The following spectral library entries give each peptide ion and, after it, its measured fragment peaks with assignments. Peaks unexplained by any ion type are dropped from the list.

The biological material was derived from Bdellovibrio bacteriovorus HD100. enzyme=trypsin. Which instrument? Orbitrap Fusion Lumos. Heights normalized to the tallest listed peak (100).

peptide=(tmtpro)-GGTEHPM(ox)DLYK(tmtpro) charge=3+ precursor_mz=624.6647
- 305.214 <18> whole tag
- 360.123 <18> PM(ox)D internal
- 393.708 <34> b5++
- 442.232 <11> b6++
- 451.320 <81> y1
- 473.207 <8> PM(ox)DL internal
- 511.795 <17> y6-CH4SO++
- 520.308 <14> b3
- 543.791 <35> y6++
- 573.265 <27> b8++
- 603.332 <29> precursor-CH4SO+++
- 614.385 <63> y2
- 649.347 <100> b4
- 727.469 <25> y3
- 758.412 <49> a5
- 786.406 <61> b5
- 842.496 <26> y4
- 925.536 <11> y5-CH4SO
- 1022.586 <21> y6-CH4SO
Chance of being right: 0.99

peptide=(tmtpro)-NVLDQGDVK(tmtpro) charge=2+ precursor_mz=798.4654
- 305.214 <21> whole tag
- 391.262 <7> a1
- 419.257 <67> b1
- 451.319 <73> y1
- 490.330 <22> a2
- 518.326 <61> b2
- 550.387 <67> y2
- 603.413 <5> a3
- 631.408 <48> b3
- 665.416 <12> y3
- 722.435 <39> y4
- 746.436 <100> b4
- 789.463 <17> precursor-H2O++
- 789.952 <30> precursor-NH3++
- 832.485 <10> y5-H2O
- 833.469 <19> y5-NH3
- 846.501 <6> a5
- 850.494 <59> y5
- 874.496 <23> b5
- 931.519 <10> b6
- 965.521 <42> y6
- 1029.519 <8> b7-NH3
- 1046.541 <78> b7
- 1078.601 <29> y7
- 1117.620 <5> a8
- 1145.609 <30> b8
- 1177.669 <16> y8
Chance of being right: 0.99

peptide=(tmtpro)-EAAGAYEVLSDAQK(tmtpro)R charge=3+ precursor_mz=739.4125
- 305.215 <16> whole tag
- 316.150 <32> LSD internal
- 403.762 <100> y4++
- 434.259 <42> b1
- 505.295 <31> b2
- 576.333 <21> b3
- 610.868 <23> y8++
- 633.353 <30> b4
- 704.391 <65> b5
- 733.396 <17> precursor-H2O+++
- 806.521 <36> y4
- 820.950 <17> y12++
- 856.471 <12> y13++
- 867.456 <29> b6
- 891.986 <34> y14++
- 904.521 <11> y5-NH3
- 991.553 <12> y6-NH3
- 996.493 <52> b7
- 1008.572 <42> y6
- 1021.546 <31> b14++
- 1121.658 <33> y7
- 1220.729 <24> y8
- 1349.782 <17> y9
- 1410.717 <12> b11
- 1512.822 <16> y10
- 1640.885 <17> y12
- 1782.980 <11> y14
Chance of being right: 0.99

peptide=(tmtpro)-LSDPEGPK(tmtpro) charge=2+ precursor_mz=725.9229
- 305.213 <13> whole tag
- 390.302 <10> a1
- 418.298 <22> b1
- 451.319 <7> y1
- 505.329 <7> b2
- 548.372 <23> y2
- 605.392 <39> y3
- 620.356 <96> b3
- 716.913 <6> precursor-H2O++
- 734.434 <5> y4
- 813.480 <3> y5-H2O
- 831.487 <100> y5
- 846.450 <14> b5
- 903.472 <11> b6
- 946.515 <5> y6
- 1033.545 <10> y7
Chance of being right: 0.99